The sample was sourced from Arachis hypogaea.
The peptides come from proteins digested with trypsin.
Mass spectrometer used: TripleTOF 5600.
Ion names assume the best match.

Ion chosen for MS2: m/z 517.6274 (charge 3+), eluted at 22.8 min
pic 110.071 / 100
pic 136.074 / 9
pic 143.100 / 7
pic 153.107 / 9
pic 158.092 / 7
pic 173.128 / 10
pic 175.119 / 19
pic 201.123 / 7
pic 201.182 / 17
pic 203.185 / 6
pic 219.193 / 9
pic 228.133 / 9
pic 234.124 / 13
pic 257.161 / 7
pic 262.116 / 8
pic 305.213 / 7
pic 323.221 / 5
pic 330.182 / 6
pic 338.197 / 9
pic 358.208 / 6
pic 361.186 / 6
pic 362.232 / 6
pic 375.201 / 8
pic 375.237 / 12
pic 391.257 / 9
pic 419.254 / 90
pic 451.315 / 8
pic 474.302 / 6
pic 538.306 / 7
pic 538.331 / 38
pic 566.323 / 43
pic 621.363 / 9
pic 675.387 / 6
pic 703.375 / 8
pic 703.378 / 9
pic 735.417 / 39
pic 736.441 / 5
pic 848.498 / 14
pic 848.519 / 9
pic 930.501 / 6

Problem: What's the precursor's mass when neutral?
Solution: Using (m/z − 1.00728) × 3, the mass is 1549.860 Da.

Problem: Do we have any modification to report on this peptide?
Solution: Yes. Mods: an iTRAQ 8-plex tag on the N-terminus.

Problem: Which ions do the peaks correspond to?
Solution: 110.071 (imm H), 158.092 (y1-NH3), 173.128 (internal VT-CO), 175.119 (y1), 201.123 (internal VT), 228.133 (internal IN), 234.124 (internal NF-CO), 257.161 (y2-NH3), 262.116 (internal NF), 305.213 (cleaved tag), 358.208 (y3-NH3), 361.186 (internal NFV), 375.201 (internal INF), 375.237 (y3), 391.257 (a1), 419.254 (b1), 474.302 (y4), 538.331 (a2), 566.323 (b2), 621.363 (y5), 675.387 (a3), 703.378 (b3), 735.417 (y6), 848.498 (y7), 930.501 (b5)

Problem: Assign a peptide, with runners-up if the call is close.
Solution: [iTRAQ8plex]-NFHINFVTVR, almost certain

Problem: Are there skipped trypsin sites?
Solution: No site was missed.

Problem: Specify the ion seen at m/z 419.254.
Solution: Peak m/z 419.254 -> b1: the first residue (N), charge 1+.